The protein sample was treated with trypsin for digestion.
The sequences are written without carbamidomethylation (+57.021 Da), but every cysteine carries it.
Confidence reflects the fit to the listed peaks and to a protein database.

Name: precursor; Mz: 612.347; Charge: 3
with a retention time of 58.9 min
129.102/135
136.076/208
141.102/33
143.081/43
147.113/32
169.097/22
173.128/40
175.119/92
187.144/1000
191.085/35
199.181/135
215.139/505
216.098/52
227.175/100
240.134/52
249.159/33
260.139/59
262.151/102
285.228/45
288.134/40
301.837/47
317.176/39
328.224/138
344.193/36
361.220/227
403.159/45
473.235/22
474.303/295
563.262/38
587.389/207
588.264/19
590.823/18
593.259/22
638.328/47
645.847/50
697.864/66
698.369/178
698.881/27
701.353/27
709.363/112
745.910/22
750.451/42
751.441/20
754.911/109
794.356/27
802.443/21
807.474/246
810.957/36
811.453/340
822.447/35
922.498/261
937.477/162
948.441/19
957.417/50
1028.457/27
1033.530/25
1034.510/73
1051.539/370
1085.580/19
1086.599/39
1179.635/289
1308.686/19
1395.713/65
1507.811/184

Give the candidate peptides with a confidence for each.
TLLLSQKEDGYLLVSR
Confidence: 0.99
Close rivals: none in contention

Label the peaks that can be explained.
136.076 Imm-Y, 175.119 y1, 187.144 a2, 199.181 internal LL-CO, 215.139 b2, 216.098 internal SQ, 227.175 internal LL, 262.151 y2, 328.224 b3, 344.193 y3-NH3, 361.220 y3, 473.235 internal SQKE, 474.303 y4, 587.389 y5, 697.864 y12++, 750.451 y6, 802.443 y14-NH3++, 807.474 y7, 810.957 y14++, 822.447 b15-NH3++, 922.498 y8, 1033.530 y9-H2O, 1034.510 y9-NH3, 1051.539 y9, 1085.580 b10, 1179.635 y10, 1507.811 y13

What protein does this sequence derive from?
Pyrroloquinoline quinone-dependent pyranose dehydrogenase beta-propeller domain-containing protein (SMACR_09305, A0A8S8ZWW0), residues 152 to 167.